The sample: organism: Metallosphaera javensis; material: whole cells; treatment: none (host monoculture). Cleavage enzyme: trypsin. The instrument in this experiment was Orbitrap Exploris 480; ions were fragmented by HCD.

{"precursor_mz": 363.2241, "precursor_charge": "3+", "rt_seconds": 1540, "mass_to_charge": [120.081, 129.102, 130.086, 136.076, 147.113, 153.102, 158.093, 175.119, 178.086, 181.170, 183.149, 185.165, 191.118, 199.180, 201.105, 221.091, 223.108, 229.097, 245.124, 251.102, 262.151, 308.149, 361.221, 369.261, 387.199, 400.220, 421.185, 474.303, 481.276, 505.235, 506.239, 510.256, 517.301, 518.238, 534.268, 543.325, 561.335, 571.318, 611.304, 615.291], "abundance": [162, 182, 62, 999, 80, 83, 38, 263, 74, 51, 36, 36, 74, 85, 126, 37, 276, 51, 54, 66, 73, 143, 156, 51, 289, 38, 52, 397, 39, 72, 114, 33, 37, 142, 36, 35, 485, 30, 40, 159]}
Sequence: RVLLGSVSTR
Confidence: 0.50
Alternatives: LIEEKVISR selected as M+1 [0.05]; something else [0.45]
Different peptides fit this precursor.
Fragment matches, taking the likeliest candidate: 175.119: y1, 369.261: b3, 158.093: y1-NH3, 120.081: b2-NH3^2+